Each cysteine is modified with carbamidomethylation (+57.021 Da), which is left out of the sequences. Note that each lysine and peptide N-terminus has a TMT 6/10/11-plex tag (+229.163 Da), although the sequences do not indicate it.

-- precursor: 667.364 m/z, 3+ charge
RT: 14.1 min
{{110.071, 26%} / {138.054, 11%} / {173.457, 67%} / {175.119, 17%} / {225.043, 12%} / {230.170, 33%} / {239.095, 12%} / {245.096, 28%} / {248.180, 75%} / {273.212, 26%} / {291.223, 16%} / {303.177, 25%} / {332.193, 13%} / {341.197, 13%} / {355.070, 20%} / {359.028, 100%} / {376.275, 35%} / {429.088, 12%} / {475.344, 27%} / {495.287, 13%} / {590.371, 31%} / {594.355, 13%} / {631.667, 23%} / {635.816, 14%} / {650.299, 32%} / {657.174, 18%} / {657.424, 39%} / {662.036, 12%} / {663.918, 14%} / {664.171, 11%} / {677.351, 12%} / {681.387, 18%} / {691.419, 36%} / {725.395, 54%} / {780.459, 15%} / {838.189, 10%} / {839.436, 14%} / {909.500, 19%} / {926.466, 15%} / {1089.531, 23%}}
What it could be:
1. HQVSVEGTNQTDVK, probability 0.99
Modified residues: only the fixed ones | Theoretical neutral mass: 1999.0740 Da | Share of listed intensity explained: 29% | Cleavages seen: 9 of 13 | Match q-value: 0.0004 | Measured neutral mass: 1999.070 Da | Order not shown by the fragments: H1-Q2, G7-Q10
Peak assignments: 110.071 (immonium H), 230.170 (whole tag), 332.193 (b(4)-H2O++), 341.197 (b(4)++), 376.275 (y(1)), 475.344 (y(2)), 495.287 (b(2)), 590.371 (y(3)), 594.355 (b(3)), 681.387 (b(4)), 691.419 (y(4)), 780.459 (b(5)), 909.500 (b(6))

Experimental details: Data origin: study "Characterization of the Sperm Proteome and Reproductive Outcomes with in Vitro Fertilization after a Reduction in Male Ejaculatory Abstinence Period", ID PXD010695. The specimen is from Homo sapiens. Sample details: material: sperm from semen; clinical group: normal. The proteins underwent trypsin digestion. MS2 spectra: HCD, acquired on Orbitrap Fusion.